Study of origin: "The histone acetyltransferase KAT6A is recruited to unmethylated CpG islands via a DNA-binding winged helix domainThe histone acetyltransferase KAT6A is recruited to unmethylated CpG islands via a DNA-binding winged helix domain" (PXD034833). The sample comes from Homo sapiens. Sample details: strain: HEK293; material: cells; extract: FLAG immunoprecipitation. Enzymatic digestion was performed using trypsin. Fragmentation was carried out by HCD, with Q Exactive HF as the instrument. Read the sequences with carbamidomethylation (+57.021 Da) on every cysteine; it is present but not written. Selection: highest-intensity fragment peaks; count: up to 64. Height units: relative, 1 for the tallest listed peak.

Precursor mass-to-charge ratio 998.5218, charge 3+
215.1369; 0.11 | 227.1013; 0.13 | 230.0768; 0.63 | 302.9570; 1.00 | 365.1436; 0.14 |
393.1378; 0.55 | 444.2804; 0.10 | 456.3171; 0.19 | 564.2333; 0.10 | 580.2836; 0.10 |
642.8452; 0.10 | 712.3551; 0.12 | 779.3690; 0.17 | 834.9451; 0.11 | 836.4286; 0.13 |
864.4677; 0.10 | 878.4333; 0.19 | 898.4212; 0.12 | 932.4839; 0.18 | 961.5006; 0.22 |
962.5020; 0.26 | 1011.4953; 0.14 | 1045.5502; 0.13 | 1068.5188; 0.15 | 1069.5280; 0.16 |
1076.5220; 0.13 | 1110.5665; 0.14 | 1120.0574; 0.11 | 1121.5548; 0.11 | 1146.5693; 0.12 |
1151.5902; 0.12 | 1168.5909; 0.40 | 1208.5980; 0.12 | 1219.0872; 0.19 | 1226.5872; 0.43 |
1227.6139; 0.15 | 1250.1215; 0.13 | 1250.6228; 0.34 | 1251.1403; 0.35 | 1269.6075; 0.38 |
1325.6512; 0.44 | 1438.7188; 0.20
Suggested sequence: TLKLTTPTYGDLNHLVSATM(+15.99)SGVTTSLR
Certainty: 90%
Close rivals: none
Formula: C129H217N35O44S
Calculated monoisotopic mass: 2992.5539 Da
Matched intensity: 50%
Bonds covered: 10 of 27
From protein: Tubulin beta-6 chain (TUBB6, Q9BUF5)
Residues: 214-241
Stretches of unproven order: T1-L2, K3-L4, Y9-H14, S17-A18, T19-R28
What each peak is: 393.1378 is TM(+15.99)SG internal, 1325.6512 is y13, 1226.5872 is y12, 1168.5909 is y22²⁺, 1269.6075 is y24²⁺, 1251.1403 is b24-NH3²⁺, 1250.6228 is b24-H2O²⁺, 1438.7188 is y14, 1219.0872 is y23²⁺, 456.3171 is b4, 1069.5280 is y20²⁺, 1068.5188 is y10, 836.4286 is y16-H2O²⁺, 1208.5980 is y12-H2O, 1120.0574 is y21²⁺, 1121.5548 is y11-H2O, 215.1369 is b2, 834.9451 is b15²⁺, 444.2804 is KLTT internal